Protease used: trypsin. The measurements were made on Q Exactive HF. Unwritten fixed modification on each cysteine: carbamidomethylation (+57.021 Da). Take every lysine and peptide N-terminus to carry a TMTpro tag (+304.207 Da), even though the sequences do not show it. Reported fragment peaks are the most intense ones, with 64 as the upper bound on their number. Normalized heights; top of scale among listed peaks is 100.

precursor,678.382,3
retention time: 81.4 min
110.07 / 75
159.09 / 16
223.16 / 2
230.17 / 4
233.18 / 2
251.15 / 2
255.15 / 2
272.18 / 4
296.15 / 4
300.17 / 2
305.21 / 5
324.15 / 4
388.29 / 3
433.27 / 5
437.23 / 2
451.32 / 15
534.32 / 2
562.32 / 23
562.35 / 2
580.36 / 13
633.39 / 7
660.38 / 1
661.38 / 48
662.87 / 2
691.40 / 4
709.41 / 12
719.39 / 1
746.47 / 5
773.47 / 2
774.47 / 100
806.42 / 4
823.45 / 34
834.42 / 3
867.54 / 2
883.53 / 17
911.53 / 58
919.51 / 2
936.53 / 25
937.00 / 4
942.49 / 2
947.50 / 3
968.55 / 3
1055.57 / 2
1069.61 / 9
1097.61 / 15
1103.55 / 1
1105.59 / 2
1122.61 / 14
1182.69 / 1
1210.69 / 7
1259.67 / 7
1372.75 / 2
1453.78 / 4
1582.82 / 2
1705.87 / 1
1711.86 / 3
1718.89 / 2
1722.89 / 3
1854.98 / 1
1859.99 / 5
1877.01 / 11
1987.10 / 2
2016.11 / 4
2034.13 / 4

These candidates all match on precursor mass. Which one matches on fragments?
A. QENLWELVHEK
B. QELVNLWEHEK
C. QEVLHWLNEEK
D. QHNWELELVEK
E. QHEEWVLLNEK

C; QEVLHWLNEEK.

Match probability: 99%
Fragment assignments: 451.32 y1 | 580.36 y2 | 709.41 y3 | 823.45 y4 | 936.53 y5 | 1122.61 y6 | 1259.67 y7 | 1372.75 y8 | 433.27 b1 | 562.32 b2 | 661.38 b3 | 774.47 b4 | 911.53 b5 | 1097.61 b6 | 1210.69 b7 | 662.87 b8 2+ | 1453.78 b9 | 1582.82 b10 | 562.35 y2-H2O | 691.40 y3-H2O | 806.42 y4-NH3 | 919.51 y5-NH3 | 1105.59 y6-NH3 | 534.32 a2 | 633.39 a3 | 746.47 a4 | 883.53 a5 | 1069.61 a6 | 1182.69 a7 | 223.16 int(LH-CO) | 251.15 int(LH) | 272.18 int(WL-CO) | 296.15 int(HW-CO) | 300.17 int(WL) | 324.15 int(HW) | 437.23 int(LHW) | 110.07 imm(H) | 159.09 imm(W) | 305.21 intact tag